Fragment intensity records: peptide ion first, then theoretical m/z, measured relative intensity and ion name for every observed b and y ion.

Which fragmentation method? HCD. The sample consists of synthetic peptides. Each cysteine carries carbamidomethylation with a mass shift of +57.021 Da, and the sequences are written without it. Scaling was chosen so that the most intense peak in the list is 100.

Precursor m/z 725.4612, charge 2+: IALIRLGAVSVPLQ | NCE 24
147.076 (rel. int. 11) y1
260.160 (rel. int. 2) y2
298.213 (rel. int. 1) b3
357.213 (rel. int. 100) y3
456.282 (rel. int. 4) y4
497.824 (rel. int. 1) b10++
543.314 (rel. int. 3) y5
547.358 (rel. int. 2) b11++
567.398 (rel. int. 2) b5
595.885 (rel. int. 3) b12++
652.427 (rel. int. 1) b13++
737.503 (rel. int. 1) b7
808.540 (rel. int. 2) b8
907.609 (rel. int. 9) b9
994.641 (rel. int. 4) b10
1039.626 (rel. int. 1) y10
1093.709 (rel. int. 71) b11
1303.846 (rel. int. 5) b13

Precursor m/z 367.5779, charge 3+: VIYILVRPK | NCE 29
213.160 (rel. int. 8) b2
244.166 (rel. int. 5) y2
306.713 (rel. int. 3) y5++
363.255 (rel. int. 4) y6++
376.223 (rel. int. 2) b3
400.267 (rel. int. 7) y3
444.787 (rel. int. 2) y7++
499.335 (rel. int. 28) y4
501.329 (rel. int. 1) y8++
612.419 (rel. int. 100) y5
725.503 (rel. int. 35) y6
888.567 (rel. int. 7) y7

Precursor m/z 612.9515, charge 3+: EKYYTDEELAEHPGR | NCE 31
175.119 (rel. int. 9) y1
232.140 (rel. int. 5) y2
233.630 (rel. int. 15) y4++
258.145 (rel. int. 15) b2
298.151 (rel. int. 5) y5++
329.193 (rel. int. 100) y3
333.670 (rel. int. 13) y6++
390.212 (rel. int. 17) y7++
421.208 (rel. int. 34) b3
454.733 (rel. int. 6) y8++
466.252 (rel. int. 58) y4
519.254 (rel. int. 12) y9++
529.719 (rel. int. 2) b8++
576.768 (rel. int. 18) y10++
584.271 (rel. int. 5) b4
595.295 (rel. int. 47) y5
627.291 (rel. int. 59) y11++
666.332 (rel. int. 71) y6
685.319 (rel. int. 2) b5
708.823 (rel. int. 61) y12++
779.416 (rel. int. 30) y7
790.355 (rel. int. 69) y13++
800.346 (rel. int. 3) b6
854.402 (rel. int. 2) y14++
908.458 (rel. int. 14) y8
929.389 (rel. int. 4) b7
1037.501 (rel. int. 7) y9
1058.431 (rel. int. 11) b8
1152.528 (rel. int. 12) y10
1171.515 (rel. int. 2) b9
1242.552 (rel. int. 3) b10
1253.576 (rel. int. 14) y11
1371.595 (rel. int. 2) b11

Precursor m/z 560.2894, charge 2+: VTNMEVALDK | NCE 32
147.113 (rel. int. 12) y1
201.123 (rel. int. 51) b2
262.140 (rel. int. 25) y2
315.166 (rel. int. 14) b3
375.224 (rel. int. 22) y3
403.210 (rel. int. 3) y7++
446.207 (rel. int. 2) b4
446.261 (rel. int. 44) y4
460.231 (rel. int. 2) y8++
510.755 (rel. int. 3) y9++
545.329 (rel. int. 45) y5
575.249 (rel. int. 5) b5
674.372 (rel. int. 51) y6
805.412 (rel. int. 51) y7
919.455 (rel. int. 100) y8
1020.503 (rel. int. 50) y9